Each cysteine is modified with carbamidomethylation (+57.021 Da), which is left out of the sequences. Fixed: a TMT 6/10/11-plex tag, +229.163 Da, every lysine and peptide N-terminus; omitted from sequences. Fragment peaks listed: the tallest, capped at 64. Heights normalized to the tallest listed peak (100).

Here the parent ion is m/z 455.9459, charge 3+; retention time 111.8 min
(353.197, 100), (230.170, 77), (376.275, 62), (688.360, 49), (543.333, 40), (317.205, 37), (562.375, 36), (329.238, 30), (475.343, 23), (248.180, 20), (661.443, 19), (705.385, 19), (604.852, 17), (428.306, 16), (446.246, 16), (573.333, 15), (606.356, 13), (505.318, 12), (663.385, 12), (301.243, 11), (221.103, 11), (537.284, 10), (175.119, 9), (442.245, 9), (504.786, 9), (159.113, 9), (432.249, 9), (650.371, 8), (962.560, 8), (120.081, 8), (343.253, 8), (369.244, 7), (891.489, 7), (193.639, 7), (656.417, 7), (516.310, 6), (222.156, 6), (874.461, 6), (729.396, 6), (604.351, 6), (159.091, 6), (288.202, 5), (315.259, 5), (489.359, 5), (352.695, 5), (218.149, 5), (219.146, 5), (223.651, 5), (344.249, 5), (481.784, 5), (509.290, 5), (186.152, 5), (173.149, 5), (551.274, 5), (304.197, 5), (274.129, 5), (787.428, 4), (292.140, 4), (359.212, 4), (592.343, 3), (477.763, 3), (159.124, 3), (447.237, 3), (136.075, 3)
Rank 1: RFGDVSVK, 99%
Monoisotopic mass: 1364.8182 Da
Precursor mass error: -1.7 ppm
Bond coverage: 5 of 7
Matched peaks:
ion	m/z
immonium F	120.08
b(1)++	193.64
tag ion	230.17
b(4)++	353.20
y(1)	376.28
b(6)++	446.25
y(2)	475.34
b(2)-NH3	516.31
y(3)	562.38
b(3)-NH3	573.33
y(4)	661.44
b(4)-NH3	688.36
b(4)	705.39
b(5)-NH3	787.43
b(6)-NH3	874.46
b(6)	891.49

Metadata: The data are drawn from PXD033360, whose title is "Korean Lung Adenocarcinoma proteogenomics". Derived from Homo sapiens. Recorded for this sample: material: lung tissue; clinical group: never-smoker lung adenocarcinoma without EGFR or ALK alteration; extract: tryptic peptides, high-pH reversed-phase fraction, global proteome; fraction: 13. The proteins had been digested by trypsin. Fragment spectra were generated by HCD and measured on Q Exactive.